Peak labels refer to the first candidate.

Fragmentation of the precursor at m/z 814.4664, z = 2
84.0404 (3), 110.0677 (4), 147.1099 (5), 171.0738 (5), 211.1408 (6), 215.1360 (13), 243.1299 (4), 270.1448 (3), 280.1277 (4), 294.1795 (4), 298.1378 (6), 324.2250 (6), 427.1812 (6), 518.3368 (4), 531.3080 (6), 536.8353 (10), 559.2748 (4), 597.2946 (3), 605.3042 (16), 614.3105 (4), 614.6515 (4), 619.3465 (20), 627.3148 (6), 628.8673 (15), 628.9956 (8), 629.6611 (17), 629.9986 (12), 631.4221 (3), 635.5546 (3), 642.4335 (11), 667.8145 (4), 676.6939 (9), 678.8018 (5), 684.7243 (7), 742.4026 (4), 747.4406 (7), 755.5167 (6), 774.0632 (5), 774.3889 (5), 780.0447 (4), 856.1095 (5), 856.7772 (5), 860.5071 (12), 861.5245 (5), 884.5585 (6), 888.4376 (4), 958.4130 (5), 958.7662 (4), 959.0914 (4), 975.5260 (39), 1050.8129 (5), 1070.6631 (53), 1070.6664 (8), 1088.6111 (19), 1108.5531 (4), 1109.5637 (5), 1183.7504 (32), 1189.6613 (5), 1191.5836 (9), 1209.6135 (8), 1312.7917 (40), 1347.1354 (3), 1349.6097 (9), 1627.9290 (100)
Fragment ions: {"y1 +K": 147.11, "y2 +F": 294.18, "y5 +PEV": 619.35, "y6 +K": 747.44, "y9 +PLL": 1070.66, "y10 +L": 1183.75, "y11 +E": 1312.79, "b3-H2O": 298.14, "b4-H2O": 427.18, "prec": 1627.93}
Ranking:
* ESVELPLLKPEVFK [99%]
Modified residues: none
Elemental formula: C77H126N16O22
Mass error: -3.1 ppm
Backbone bonds with an ion: 7 of 13
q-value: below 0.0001
Source protein: CDC48 family ATPase of the AAA+ class (CPM_1373, A0A1N5VHI1)
Location: 483-496
Order not fixed by the main ion series: E1-V3, P6-L8, P10-V12

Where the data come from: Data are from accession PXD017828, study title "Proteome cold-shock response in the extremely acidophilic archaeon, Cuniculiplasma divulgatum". Species of origin: Cuniculiplasma divulgatum. Sample details: strain: S5 (JCM 30642T); material: cells; medium: modified DSMZ medium 88. Protease: trypsin.